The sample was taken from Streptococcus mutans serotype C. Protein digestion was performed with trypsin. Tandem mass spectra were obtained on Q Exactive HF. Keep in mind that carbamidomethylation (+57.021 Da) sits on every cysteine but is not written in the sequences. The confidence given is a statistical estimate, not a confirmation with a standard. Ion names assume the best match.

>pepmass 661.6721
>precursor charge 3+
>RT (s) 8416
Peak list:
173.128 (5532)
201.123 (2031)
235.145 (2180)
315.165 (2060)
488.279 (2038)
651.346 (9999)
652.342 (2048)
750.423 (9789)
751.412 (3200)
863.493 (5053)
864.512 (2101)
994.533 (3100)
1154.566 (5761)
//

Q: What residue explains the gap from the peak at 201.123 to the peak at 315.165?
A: With a residue mass of 114.043, asparagine (N) matches the gap of 114.042.

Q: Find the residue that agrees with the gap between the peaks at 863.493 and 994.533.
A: The two peaks differ by 131.040; this matches methionine (M), residue mass 131.040.

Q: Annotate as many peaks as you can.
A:
488.279  y4
651.346  y5
750.423  y6
863.493  y7
994.533  y8
1154.566  y9
201.123  b2
315.165  b3
173.128  a2

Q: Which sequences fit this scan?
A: SLNLSNTVCMIVYEALR (confident, 99%)

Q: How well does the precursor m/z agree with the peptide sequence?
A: The error is -1.0 ppm, given a calculated m/z of 661.6728.